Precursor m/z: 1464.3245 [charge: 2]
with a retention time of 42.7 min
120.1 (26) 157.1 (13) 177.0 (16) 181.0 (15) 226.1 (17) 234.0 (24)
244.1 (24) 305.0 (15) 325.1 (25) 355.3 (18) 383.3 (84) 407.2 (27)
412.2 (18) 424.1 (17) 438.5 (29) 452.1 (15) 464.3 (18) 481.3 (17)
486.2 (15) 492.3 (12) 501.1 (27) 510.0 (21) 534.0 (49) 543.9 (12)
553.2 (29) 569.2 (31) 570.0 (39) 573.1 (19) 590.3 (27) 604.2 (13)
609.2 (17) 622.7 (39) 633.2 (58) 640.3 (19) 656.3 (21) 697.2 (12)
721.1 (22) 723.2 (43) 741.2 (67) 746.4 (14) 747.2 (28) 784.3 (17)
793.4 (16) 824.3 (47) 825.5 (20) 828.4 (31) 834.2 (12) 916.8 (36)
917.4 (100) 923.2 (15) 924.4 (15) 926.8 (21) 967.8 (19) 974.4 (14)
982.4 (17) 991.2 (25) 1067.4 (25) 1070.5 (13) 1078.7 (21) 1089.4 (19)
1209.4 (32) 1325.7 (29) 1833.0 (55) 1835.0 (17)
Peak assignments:
y2 +SK 234.0
y3 +A 305.0
y5 +QT 534.0
y6 +V 633.2
y7 +I 746.4
y18 1833.0
y18++ 917.4
y19++ +T 967.8
b4 355.3
b5 +P 452.1
b9 824.3
b10 +V 923.2
b7-H2O 604.2
a2 157.1
a5 424.1
a6 481.3
a12 1067.4
b9 M+1 825.5
Candidate: ALGLPGLDSVATPPGPPTTVLNLIVQTASK
ID confidence: 90%
Modifications: none
Molecular formula: C132H223N33O41
Mass error: -1.2 ppm
Bonds covered: 11 of 29
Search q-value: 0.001
Stretches of unproven order: A1-L4, G6-S9, P13-L23, Q26-T27, S29-K30

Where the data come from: Organisms in this study: Drosophila melanogaster and Homo sapiens. The sample: strain: S2. The peptides come from proteins digested with trypsin. The measurements were made on Orbitrap Fusion. Expect fragment mass errors of up to 0.5 m/z.